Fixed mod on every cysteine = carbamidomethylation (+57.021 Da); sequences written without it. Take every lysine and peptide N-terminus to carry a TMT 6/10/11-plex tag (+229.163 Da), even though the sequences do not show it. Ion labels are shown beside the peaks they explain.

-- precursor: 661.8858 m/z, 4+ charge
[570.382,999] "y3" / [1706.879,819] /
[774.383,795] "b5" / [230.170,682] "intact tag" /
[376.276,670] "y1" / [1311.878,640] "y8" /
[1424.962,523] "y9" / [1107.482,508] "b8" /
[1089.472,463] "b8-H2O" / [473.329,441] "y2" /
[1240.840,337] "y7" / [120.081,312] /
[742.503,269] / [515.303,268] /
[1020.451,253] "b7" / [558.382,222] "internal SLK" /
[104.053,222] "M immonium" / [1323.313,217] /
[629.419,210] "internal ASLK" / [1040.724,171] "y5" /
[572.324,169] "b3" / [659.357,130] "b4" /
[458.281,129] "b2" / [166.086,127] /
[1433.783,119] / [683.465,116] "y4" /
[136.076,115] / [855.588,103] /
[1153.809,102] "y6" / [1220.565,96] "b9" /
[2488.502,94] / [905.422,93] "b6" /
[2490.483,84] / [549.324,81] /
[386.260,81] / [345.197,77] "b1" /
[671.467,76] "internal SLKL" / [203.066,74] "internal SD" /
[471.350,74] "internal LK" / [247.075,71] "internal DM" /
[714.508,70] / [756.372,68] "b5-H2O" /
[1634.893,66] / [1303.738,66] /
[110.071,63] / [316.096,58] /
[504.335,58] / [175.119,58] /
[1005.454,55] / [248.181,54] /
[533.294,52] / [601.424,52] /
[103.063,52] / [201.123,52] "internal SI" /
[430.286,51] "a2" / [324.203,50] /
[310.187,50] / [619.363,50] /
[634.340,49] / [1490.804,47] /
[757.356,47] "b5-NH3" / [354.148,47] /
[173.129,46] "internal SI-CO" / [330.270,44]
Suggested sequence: DLNSDMDSILASLKLPPK
Reliability: confident, 99%
Modified residues: only the fixed ones
Chemical formula: C109[13C]12H205N24[15N]3O35S
Cleavages seen: 17 of 17
Residues the ladder does not order: none

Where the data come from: Origin (species): Homo sapiens. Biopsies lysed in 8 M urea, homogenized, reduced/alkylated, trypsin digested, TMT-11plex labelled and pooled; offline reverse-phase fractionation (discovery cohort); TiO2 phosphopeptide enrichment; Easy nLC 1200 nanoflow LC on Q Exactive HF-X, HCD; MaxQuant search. Proteins were digested with trypsin. MS/MS acquired on Q Exactive HF-X. The peak lists were processed by MaxQuant, which moves fragments of known charge to their 1+ m/z.